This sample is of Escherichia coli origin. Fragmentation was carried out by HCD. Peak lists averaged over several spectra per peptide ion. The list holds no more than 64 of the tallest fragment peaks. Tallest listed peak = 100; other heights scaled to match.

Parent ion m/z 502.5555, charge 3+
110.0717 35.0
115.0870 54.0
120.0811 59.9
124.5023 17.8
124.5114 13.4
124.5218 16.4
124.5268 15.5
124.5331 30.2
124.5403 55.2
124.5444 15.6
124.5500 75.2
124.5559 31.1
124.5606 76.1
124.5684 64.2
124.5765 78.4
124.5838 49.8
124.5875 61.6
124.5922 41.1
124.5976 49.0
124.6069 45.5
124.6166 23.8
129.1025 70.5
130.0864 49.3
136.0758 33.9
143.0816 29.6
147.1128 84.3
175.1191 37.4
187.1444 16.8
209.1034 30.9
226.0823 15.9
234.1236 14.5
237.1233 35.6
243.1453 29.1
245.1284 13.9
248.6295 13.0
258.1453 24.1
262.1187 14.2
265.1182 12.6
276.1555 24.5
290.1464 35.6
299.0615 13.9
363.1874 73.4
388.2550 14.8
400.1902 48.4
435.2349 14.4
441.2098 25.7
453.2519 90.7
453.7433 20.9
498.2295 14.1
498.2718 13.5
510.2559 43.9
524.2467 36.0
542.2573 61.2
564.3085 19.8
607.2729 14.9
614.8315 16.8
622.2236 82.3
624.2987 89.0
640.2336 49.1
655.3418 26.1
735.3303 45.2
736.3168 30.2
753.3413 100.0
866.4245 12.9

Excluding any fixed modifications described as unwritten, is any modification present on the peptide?
Yes. The peptide carries the following: phosphorylation on S3.

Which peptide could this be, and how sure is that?
KNS(ph)ETLENFSEK (prob. 98%)

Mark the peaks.
| m/z | ion |
|---|---|
| 624.2987 | y(5) |
| 147.1128 | y(1) |
| 622.2236 | b(5)-18 |
| 363.1874 | y(3) |
| 129.1025 | y(1)-18 |
| 542.2573 | b(5)-98 |
| 120.0811 | immonium F |
| 130.0864 | y(1)-17 |
| 640.2336 | b(5) |
| 510.2559 | y(4) |
| 243.1453 | b(2) |
| 655.3418 | b(6)-98 |
| 441.2098 | b(4)-98 |
| 276.1555 | y(2) |
| 258.1453 | y(2)-18 |
| 607.2729 | y(5)-17 |
| 866.4245 | y(7) |

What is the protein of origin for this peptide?
Oligopeptide transport system permease protein OppC (oppC, P0AFH6), residues 6 to 17.

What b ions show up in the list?
b2 and b5.